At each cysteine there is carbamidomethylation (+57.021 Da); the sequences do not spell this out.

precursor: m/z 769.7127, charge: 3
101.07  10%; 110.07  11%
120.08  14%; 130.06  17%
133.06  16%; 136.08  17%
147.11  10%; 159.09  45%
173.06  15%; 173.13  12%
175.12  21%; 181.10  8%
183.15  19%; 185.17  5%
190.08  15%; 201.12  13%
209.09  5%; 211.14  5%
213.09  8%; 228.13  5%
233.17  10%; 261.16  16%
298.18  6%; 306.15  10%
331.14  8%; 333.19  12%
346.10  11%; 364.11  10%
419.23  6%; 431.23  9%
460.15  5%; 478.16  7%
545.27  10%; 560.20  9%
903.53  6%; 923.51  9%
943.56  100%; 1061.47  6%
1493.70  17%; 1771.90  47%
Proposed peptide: FLLPSLVGSAEDPDANSYGAQR
Confidence: low, 60%
Explained peaks: 175.12: y_1, 431.23: y_4, 261.16: b_2, 1061.47: y_10-NH3, 233.17: a_2, 101.07: Imm-Q, 120.08: Imm-F, 136.08: Imm-Y

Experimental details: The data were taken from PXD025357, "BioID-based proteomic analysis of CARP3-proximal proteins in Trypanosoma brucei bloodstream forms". The specimen is from Trypanosoma brucei. Sample details: material: cells; time: bloodstream form. Proteins were digested with trypsin. The instrument used was Q Exactive. Note that fragments of known charge are reported as if singly charged.